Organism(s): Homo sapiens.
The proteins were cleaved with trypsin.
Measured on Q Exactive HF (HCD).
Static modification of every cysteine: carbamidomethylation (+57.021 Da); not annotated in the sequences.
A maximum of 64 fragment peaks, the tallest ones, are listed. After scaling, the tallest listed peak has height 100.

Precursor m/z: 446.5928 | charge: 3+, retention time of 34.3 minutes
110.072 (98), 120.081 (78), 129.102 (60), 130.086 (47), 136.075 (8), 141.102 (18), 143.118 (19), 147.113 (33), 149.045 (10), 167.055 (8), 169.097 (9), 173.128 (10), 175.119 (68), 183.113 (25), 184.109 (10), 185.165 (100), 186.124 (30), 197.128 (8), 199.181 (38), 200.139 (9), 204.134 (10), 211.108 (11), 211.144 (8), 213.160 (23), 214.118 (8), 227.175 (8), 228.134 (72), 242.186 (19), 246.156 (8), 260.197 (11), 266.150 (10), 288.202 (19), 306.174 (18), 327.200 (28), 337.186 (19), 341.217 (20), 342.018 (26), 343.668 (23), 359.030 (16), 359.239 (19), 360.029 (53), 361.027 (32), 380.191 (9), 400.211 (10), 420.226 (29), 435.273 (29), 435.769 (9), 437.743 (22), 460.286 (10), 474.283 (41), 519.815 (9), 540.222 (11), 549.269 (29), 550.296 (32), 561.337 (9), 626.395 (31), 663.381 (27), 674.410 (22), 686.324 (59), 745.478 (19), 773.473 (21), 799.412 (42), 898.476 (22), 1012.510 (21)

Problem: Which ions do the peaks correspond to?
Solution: y1 at 147.11 | y2 at 260.20 | y3 at 420.23 | y4 at 549.27 | y5 at 686.32 | y5^2 at 343.67 | y6 at 799.41 | y6^2 at 400.21 | y7 at 898.48 | y8 at 1012.51 | b2 at 213.16 | y1-H2O at 129.10 | y1-NH3 at 130.09 | y2-H2O at 242.19 | a2 at 185.17 | internal-LNV at 327.20 | internal-LLN at 341.22 | internal-IHE at 380.19 | internal-IHEC at 540.22 | imm(H) at 110.07

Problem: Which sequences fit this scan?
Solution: VLLNVIHECLK (confidence 0.99)

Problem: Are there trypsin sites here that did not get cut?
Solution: No missed cleavages.